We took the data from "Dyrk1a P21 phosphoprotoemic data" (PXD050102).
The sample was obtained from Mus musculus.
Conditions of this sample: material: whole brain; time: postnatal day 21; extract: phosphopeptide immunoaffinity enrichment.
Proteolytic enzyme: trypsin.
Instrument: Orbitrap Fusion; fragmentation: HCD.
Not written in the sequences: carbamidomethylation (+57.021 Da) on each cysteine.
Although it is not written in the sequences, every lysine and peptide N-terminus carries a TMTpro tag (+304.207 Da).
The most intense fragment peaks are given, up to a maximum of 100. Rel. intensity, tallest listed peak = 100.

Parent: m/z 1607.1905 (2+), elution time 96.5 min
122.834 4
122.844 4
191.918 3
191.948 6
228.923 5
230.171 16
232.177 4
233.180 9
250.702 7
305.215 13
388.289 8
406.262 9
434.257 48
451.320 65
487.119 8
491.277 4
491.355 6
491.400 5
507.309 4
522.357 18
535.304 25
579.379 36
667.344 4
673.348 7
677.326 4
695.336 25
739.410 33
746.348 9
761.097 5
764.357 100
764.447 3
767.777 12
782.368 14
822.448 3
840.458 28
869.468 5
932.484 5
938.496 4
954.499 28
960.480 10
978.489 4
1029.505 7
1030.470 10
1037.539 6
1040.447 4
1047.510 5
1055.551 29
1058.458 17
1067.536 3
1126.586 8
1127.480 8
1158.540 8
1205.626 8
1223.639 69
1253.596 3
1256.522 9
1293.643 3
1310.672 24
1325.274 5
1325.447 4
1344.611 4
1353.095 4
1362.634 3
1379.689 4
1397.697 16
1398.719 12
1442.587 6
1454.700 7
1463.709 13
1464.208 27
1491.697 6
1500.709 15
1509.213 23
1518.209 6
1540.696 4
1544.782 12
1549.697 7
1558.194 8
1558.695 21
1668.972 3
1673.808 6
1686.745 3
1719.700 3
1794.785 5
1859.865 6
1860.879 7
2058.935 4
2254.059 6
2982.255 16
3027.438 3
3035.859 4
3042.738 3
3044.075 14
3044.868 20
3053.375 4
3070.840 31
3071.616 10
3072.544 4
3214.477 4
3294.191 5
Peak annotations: 764.357 -> b(4)-H3PO4, 1223.639 -> y(9), 451.320 -> y(1), 434.257 -> b(1), 579.379 -> y(3), 739.410 -> y(4), 1055.551 -> y(7), 840.458 -> y(5), 954.499 -> y(6), 535.304 -> b(2), 695.336 -> b(3), 1310.672 -> y(10), 1558.695 -> precursor-H3PO4(2+)+i, 522.357 -> y(2), 1058.458 -> b(6), 1397.697 -> y(11), 305.215 -> whole tag, 1544.782 -> y(12), 960.480 -> b(6)-H3PO4, 1256.522 -> b(8)-H3PO4, 406.262 -> a(1), 1126.586 -> y(8), 1127.480 -> b(7)-H3PO4, 1205.626 -> y(9)-H2O, 1558.194 -> precursor-H3PO4(2+), 1860.879 -> y(15)+i, 1037.539 -> y(7)-H2O, 1859.865 -> y(15), 1442.587 -> b(10)-H3PO4, 2254.059 -> y(19)-H3PO4, 1673.808 -> y(13), 677.326 -> b(3)-H2O, 667.344 -> a(3), 507.309 -> a(2), 1040.447 -> b(6)-H2O, 1379.689 -> y(11)-H2O, 1293.643 -> y(10)-NH3, 822.448 -> y(5)-H2O
Suggested sequence: ETCS[Phospho]PVS[Phospho]EGEEFSSPATNTCGAK (confidence 0.99)
Elemental formula: C114[13C]14H205N29[15N]4O54P2S2
Theoretical neutral mass: 3212.3577 Da
Explained intensity: 61%
Source protein: Solute carrier family 7 member 14 (Slc7a14, Q8BXR1)
Species: Mus musculus
Order not shown by the fragments: S4-V6, S7-E8, G9-E10